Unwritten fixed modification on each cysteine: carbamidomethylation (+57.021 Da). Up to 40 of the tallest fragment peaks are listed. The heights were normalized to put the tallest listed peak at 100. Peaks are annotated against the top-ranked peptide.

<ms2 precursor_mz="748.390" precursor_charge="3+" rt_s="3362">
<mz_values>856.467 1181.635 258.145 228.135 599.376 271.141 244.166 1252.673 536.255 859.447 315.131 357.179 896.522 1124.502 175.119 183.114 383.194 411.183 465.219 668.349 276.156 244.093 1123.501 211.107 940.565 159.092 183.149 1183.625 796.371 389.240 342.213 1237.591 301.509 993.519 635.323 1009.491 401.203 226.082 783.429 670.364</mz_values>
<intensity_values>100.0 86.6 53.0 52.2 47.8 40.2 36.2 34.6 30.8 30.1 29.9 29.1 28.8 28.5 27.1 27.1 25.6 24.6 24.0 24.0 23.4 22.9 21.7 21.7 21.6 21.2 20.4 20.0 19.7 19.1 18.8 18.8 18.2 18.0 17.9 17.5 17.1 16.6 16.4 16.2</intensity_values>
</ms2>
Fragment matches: y(7) 856.467, y(10) 1181.635, b(2) 228.135, int. AAQ 271.141, y(11) 1252.673, int. NEA 315.131, b(3) 357.179, y(4)-H2O 383.194, b(4)-NH3 411.183, int. PIDWR 668.349, b(2)-NH3 211.107, Imm-W 159.092, y(4) 401.203
Leading candidate: INEAVAAQGHAPIDWRIPDIG (fairly confident)
Molecular formula: C100H155N29O30
Calculated mass: 2242.1495 Da
Cleavages seen: 6 of 20

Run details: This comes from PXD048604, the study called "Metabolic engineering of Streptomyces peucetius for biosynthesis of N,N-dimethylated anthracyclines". The biological source of the sample is Streptomyces peucetius subsp. caesius. Protein cleavage by trypsin. Setup: Q Exactive HF, HCD.